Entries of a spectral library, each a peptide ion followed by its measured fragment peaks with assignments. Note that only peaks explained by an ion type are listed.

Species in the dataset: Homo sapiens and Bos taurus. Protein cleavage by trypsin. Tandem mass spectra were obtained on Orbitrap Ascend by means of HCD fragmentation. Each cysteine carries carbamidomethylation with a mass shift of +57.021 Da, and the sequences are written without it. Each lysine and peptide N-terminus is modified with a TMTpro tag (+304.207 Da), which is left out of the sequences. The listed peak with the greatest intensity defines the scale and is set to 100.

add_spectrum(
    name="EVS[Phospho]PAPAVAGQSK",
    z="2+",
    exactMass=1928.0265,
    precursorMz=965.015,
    mzs=[169.096, 305.212, 406.259, 434.254, 451.316, 533.322, 538.347, 602.342, 666.403, 699.392, 723.427, 770.430, 794.463, 840.416, 868.405, 893.530, 916.026, 938.518, 956.014, 1037.584, 1061.617, 1108.624, 1135.563, 1206.596, 1229.706, 1298.727, 1397.793],
    intensities=[1, 6, 4, 14, 8, 6, 8, 28, 3, 6, 9, 12, 11, 2, 5, 6, 100, 5, 2, 5, 25, 4, 3, 2, 22, 3, 3],
    label=["int. PA", "intact tag", "a1+", "b1+", "y1+", "b2+", "y2+", "b3-H3PO4+", "y3+", "b4-H3PO4+", "y4+", "b5-H3PO4+", "y5+", "a5+", "b5+", "y6+", "precursor-H3PO4++", "b7-H3PO4+", "precursor-H2O++", "b8-H3PO4+", "y8+", "b9-H3PO4+", "b8+", "b9+", "y10+", "y11-H3PO4+", "y12-H3PO4+"]
)
How sure: high, 99%

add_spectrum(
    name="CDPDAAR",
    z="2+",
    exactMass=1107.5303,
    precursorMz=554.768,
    mzs=[158.090, 175.117, 246.152, 317.192, 529.268, 580.266, 792.342],
    intensities=[12, 42, 7, 54, 100, 75, 13],
    label=["y1-NH3+", "y1+", "y2+", "y3+", "y5+", "b2+", "b4+"]
)
How sure: high, 98%

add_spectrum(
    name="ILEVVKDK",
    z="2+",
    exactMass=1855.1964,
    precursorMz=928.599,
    mzs=[305.212, 390.298, 418.291, 451.316, 531.376, 566.337, 660.423, 703.429, 759.486, 858.554, 919.575, 998.624, 1097.703, 1196.777, 1290.853, 1405.888, 1438.882],
    intensities=[45, 14, 100, 98, 21, 29, 57, 42, 41, 31, 29, 35, 42, 34, 29, 52, 56],
    label=["intact tag", "a1+", "b1+", "y1+", "b2+", "y2+", "b3+", "b7++", "b4+", "b5+", "precursor-H2O++", "y3+", "y4+", "y5+", "b6+", "b7+", "y7+"]
)
How sure: high, 99%